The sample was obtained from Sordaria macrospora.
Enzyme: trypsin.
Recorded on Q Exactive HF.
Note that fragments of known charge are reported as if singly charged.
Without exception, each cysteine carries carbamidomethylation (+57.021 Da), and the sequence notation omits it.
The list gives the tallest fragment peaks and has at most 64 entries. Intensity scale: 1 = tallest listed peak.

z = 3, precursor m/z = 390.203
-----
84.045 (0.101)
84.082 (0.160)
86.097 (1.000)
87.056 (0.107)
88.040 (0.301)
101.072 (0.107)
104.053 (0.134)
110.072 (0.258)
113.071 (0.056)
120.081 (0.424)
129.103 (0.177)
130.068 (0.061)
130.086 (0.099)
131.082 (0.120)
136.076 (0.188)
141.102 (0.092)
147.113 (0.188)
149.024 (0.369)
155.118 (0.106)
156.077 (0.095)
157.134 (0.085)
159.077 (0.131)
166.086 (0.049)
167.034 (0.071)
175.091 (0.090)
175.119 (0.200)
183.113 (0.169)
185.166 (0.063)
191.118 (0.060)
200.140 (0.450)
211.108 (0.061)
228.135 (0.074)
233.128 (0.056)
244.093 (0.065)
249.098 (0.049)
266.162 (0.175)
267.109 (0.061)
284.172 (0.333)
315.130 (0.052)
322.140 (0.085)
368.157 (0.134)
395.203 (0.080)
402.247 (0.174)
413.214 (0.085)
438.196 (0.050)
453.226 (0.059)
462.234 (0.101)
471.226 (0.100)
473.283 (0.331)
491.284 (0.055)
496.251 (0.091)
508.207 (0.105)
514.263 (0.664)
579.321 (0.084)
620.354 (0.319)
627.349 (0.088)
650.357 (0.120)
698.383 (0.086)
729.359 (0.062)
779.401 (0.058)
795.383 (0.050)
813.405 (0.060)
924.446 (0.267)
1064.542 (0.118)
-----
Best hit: NLQDAITEHK, 0.99
Formula: C49H81N15O18
Theoretical neutral mass: 1167.5884 Da
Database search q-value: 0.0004
Protein: PCI domain-containing protein (SMACR_06143, A0A8S8ZEF2)
Interpreted peaks: 84.045 is immonium E-H2O, 84.082 is immonium K-NH3, 86.097 is immonium L/I, 87.056 is a(1)+, 88.040 is immonium D, 101.072 is immonium Q, 110.072 is immonium H, 129.103 is y(1)-H2O+, 130.086 is y(1)-NH3+, 147.113 is y(1)+, 200.140 is a(2)+, 211.108 is b(2)-NH3+, 228.135 is b(2)+, 244.093 is int(QD), 249.098 is int(EH-H2O), 266.162 is y(2)-H2O+, 267.109 is int(EH), 284.172 is y(2)+, 315.130 is int(QDA), 368.157 is int(TEH), 395.203 is y(3)-H2O+, 413.214 is y(3)+, 462.234 is y(8)-H2O++, 471.226 is b(4)+, 496.251 is y(4)-H2O+, 514.263 is y(4)+, 627.349 is y(5)+, 698.383 is y(6)+, 813.405 is y(7)+, 924.446 is y(8)-NH3+